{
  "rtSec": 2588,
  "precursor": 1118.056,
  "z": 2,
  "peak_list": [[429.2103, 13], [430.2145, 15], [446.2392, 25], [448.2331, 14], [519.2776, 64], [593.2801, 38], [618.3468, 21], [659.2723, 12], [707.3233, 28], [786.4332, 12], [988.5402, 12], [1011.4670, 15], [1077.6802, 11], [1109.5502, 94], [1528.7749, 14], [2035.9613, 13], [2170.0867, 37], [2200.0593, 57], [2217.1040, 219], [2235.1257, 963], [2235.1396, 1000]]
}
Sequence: QAFVM[Oxidation]NPDQTVEQLVAETAK 90%
Mods: oxidation on M5
Elemental formula: C96H155N25O34S
Cleavages seen: 8 of 19
Source protein: Elongation factor Ts (tsf, B8GWS2)
Neutral mass: 2234.097 Da
What each peak is:
| m/z | ion |
|---|---|
| 429.2103 | b4-NH3 |
| 446.2392 | b4 |
| 448.2331 | y4 |
| 519.2776 | y5 |
| 593.2801 | b5 |
| 618.3468 | y6 |
| 707.3233 | b6 |
| 988.5402 | y9 |
| 1109.5502 | parent-NH3++ |
| 1528.7749 | y14 |
| 2035.9613 | y18 |

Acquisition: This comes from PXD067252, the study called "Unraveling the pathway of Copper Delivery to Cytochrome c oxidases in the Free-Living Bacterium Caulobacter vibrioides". The specimen is from Caulobacter vibrioides NA1000. Experimental condition: strain: NA1000; material: whole cells. Protein digestion was performed with trypsin. Mass spectrometer: timsTOF Pro.